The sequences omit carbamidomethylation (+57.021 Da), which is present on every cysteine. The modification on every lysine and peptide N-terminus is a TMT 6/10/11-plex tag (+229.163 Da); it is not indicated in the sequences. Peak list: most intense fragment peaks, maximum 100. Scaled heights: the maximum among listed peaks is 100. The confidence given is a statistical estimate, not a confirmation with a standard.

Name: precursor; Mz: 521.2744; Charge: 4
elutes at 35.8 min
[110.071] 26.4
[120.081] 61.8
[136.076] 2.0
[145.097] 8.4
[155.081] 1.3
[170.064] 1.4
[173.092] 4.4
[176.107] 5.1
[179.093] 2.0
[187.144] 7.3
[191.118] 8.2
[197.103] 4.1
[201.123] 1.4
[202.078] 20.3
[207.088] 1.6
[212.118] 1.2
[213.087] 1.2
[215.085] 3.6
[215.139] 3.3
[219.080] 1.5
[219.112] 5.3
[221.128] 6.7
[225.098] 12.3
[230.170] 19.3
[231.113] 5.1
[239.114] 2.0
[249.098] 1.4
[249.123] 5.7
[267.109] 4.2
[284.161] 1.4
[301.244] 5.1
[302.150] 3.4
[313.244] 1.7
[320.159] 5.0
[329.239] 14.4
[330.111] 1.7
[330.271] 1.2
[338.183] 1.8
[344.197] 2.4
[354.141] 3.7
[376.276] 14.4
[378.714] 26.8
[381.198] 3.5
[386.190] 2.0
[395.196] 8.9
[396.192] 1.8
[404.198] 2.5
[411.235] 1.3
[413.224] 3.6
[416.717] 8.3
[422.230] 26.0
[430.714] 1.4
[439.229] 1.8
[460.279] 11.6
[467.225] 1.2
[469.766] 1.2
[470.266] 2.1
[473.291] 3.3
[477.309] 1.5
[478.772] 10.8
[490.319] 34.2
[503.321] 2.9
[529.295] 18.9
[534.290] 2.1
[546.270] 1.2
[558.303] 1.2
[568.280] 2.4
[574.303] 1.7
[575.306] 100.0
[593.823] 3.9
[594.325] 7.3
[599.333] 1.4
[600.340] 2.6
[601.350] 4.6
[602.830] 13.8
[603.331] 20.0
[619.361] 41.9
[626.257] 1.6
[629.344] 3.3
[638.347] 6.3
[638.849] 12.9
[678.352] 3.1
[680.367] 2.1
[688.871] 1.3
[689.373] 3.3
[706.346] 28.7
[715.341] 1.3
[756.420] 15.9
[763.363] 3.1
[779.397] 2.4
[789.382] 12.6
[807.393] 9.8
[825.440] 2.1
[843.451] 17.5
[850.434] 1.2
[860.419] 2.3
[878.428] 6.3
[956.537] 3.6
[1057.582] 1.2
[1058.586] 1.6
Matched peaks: y1 +K = 376.28; y2 +N = 490.32; y3 +E = 619.36; y4 +H = 756.42; y4++ = 378.71; y5 +S = 843.45; y5++ = 422.23; y6 +L = 956.54; y6++ = 478.77; y7 +T = 1057.58; y7++ = 529.30; y8++ +F = 602.83; y9++ +A = 638.35; y10++ +T = 688.87; b1 +V = 329.24; b2 +M = 460.28; b3 +D = 575.31; b4 +M = 706.35; b5 +T = 807.39; b6 +A = 878.43; y2-NH3 = 473.29; y3-H2O = 601.35; y5-H2O = 825.44; y5-H2O++ = 413.22; y6-H2O++ = 469.77; y8-H2O++ = 593.82; y9-H2O++ = 629.34; b5-H2O = 789.38; b6-H2O = 860.42; a1 = 301.24; a4 = 678.35; a5 = 779.40; a6 = 850.43; internal TA-CO = 145.10; internal TA-H2O = 155.08; internal TA = 173.09; internal TL-CO = 187.14; internal AF-CO = 191.12; internal SH-CO = 197.10; internal LS = 201.12; internal SH-H2O = 207.09; internal TL = 215.14; internal AF = 219.11; internal FT-CO = 221.13; internal SH = 225.10; internal FT-H2O = 231.11; internal HE-CO = 239.11; internal HE-H2O = 249.10; internal FT = 249.12; internal HE = 267.11; internal TAF-H2O = 302.15; internal TAF = 320.16; internal LSH = 338.18; internal SHE = 354.14; internal TLSH = 439.23; internal LSHE = 467.23; imm. H = 110.07; imm. F = 120.08; intact tag = 230.17; y8++ 13C = 603.33; y7 13C = 1058.59
Peptide: VMDMTAFTLSHENK (confidence 99%)
PTMs: only the fixed ones
Molecular formula: C85[13C]8H150N20[15N]2O27S2
Explained intensity: 84%
Backbone bonds with an ion: 13 of 13
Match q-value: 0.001
Residues whose order the peaks leave open: none

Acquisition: Organism: Chryseobacterium sp. P567. Conditions of this sample: strain: WX1; material: cells; time: 24 h; medium: doxycycline degradation medium. The digesting enzyme was trypsin. Instrument used: Orbitrap Exploris 480. Fragmentation used: HCD.